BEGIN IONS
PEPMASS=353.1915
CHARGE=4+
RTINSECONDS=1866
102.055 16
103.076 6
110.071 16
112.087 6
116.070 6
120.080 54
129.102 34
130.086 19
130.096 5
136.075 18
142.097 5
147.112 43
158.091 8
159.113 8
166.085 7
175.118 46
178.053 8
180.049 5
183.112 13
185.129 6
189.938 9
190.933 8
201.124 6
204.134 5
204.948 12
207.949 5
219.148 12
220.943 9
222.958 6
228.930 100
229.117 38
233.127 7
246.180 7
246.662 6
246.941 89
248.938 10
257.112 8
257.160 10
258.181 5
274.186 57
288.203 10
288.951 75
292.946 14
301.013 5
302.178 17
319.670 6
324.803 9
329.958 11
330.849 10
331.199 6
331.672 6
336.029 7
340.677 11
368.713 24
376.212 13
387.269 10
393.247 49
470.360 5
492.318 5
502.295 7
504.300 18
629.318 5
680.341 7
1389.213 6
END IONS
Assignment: IGHRDTVEDLVR
Estimated confidence: good
Mods: none; Chemical formula: C59H100N20O20; Explained intensity: 18%; Bond coverage: 5 of 11; Protein: Formyltetrahydrofolate deformylase (purU, A0A0K2G6V3); Organism: Nitrospira moscoviensis; Measured neutral mass: 1408.737 Da
Peak assignments: 175.118 -> y1 +R; 274.186 -> y2 +V; 387.269 -> y3 +L; 502.295 -> y4 +D; 680.341 -> b6; 340.677 -> b6^2; 158.091 -> y1-NH3; 257.160 -> y2-NH3; 331.672 -> b6-H2O^2; 102.055 -> imm E; 110.071 -> imm H; 112.087 -> imm R-NH3

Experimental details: The sample material stems from Nitrospira moscoviensis. Proteolysis: trypsin. The mass spectrometer was Q Exactive.